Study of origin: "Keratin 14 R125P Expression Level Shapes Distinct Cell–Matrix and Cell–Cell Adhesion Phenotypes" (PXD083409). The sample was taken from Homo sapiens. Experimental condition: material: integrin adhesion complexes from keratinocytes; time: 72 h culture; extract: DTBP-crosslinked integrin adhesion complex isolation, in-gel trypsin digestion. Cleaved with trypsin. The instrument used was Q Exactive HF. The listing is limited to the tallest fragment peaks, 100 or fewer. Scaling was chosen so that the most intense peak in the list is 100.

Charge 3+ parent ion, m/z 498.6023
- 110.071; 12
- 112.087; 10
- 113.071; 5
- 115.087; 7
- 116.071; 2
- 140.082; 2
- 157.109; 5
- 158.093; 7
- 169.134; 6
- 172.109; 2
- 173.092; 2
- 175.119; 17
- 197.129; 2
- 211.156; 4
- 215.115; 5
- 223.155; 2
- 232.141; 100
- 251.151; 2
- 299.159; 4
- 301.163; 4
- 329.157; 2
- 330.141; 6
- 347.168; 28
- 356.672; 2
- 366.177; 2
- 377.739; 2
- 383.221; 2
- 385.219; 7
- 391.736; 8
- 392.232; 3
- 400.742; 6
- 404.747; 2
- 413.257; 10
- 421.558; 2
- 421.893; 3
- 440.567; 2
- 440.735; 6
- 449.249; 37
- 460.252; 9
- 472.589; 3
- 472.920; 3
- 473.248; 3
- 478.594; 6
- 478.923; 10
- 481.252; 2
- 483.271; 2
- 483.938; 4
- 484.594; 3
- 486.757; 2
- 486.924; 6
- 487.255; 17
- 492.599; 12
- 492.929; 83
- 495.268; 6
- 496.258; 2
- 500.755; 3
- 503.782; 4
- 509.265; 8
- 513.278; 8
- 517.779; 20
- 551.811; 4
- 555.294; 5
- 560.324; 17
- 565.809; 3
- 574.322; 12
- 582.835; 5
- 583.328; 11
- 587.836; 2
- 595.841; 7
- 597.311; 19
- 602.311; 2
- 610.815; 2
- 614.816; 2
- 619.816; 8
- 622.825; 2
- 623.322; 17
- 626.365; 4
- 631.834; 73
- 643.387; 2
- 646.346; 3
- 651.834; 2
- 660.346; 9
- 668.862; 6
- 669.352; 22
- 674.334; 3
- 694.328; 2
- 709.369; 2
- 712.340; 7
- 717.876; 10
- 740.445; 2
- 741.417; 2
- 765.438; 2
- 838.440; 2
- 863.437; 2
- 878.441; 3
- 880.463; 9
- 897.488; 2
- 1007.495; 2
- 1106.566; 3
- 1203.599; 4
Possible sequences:
- RVEQIRDHIN(+0.98)GR | 0.99
Share of listed intensity explained: 73%; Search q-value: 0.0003; Protein match: Laminin subunit beta-3 (LAMB3, Q13751); Residues: 1153-1164; Taxon: Homo sapiens; Precursor neutral mass: 1492.785 Da
What each peak is:
175.119  y1
232.141  y2
347.168  y3
460.252  y4
597.311  y5
299.159  y5(2+)
712.340  y6
356.672  y6(2+)
555.294  y9(2+)
619.816  y10(2+)
669.352  y11(2+)
385.219  b3
513.278  b4
626.365  b5
391.736  b6(2+)
897.488  b7
449.249  b7(2+)
517.779  b8(2+)
574.322  b9(2+)
631.834  b10(2+)
660.346  b11(2+)
157.109  y1-H2O
158.093  y1-NH3
215.115  y2-NH3
329.157  y3-H2O
330.141  y3-NH3
694.328  y6-H2O
610.815  y10-H2O(2+)
495.268  b4-H2O
765.438  b6-NH3
383.221  b6-NH3(2+)
880.463  b7-NH3
440.735  b7-NH3(2+)
509.265  b8-NH3(2+)
565.809  b9-NH3(2+)
622.825  b10-H2O(2+)
623.322  b10-NH3(2+)
651.834  b11-NH3(2+)
492.599  precursor-H2O(3+)
492.929  precursor-NH3(3+)
223.155  internal-HI-CO
251.151  internal-HI
366.177  internal-DHI
110.071  imm(H)
112.087  imm(R-NH3)